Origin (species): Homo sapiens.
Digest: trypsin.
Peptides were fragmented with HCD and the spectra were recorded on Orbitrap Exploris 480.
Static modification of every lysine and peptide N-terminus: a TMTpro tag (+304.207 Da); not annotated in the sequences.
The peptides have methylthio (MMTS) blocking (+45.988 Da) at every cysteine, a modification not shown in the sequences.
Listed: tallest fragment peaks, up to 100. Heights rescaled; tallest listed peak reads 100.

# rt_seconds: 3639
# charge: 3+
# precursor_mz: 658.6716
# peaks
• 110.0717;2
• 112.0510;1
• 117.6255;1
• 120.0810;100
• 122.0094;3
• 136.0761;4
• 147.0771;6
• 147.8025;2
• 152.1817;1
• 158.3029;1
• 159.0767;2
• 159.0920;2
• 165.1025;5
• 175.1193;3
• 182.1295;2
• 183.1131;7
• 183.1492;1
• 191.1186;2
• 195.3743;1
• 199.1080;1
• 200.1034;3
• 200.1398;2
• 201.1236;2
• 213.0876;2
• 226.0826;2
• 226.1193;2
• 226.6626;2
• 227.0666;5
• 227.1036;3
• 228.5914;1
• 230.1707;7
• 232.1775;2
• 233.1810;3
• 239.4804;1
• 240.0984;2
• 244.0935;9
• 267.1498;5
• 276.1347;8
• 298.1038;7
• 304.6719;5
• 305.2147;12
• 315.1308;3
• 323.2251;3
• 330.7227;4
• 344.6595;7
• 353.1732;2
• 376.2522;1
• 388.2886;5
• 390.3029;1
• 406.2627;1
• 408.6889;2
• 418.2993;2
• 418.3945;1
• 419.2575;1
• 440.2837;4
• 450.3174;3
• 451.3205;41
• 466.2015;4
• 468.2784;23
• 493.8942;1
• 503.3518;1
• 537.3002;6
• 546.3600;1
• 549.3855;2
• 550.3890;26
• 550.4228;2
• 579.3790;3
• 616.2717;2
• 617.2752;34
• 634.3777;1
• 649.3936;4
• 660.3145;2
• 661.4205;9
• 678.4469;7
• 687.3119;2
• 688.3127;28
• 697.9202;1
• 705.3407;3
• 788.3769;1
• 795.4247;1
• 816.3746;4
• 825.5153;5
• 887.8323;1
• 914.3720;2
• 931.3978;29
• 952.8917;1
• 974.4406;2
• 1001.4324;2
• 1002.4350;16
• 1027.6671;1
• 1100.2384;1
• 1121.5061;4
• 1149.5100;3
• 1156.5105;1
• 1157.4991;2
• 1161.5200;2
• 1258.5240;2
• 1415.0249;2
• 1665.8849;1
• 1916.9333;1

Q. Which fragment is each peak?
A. 120.0810 Imm-F; 136.0761 Imm-Y; 200.1034 internal AQ; 244.0935 internal QD; 276.1347 internal FQ; 305.2147 tag ion; 315.1308 internal AQD; 440.2837 a1; 451.3205 y1; 468.2784 b1; 550.3890 y2; 617.2752 b2; 660.3145 a3; 661.4205 y3-NH3; 678.4469 y3; 688.3127 b3; 788.3769 a4; 816.3746 b4; 825.5153 y4; 914.3720 b5-NH3; 931.3978 b5; 974.4406 a6; 1002.4350 b6; 1121.5061 a7; 1149.5100 b7

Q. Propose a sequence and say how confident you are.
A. YCAQDAFFQVK
P(correct): 99%

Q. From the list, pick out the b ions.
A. b1, b2, b3, b4, b5, b6 and b7.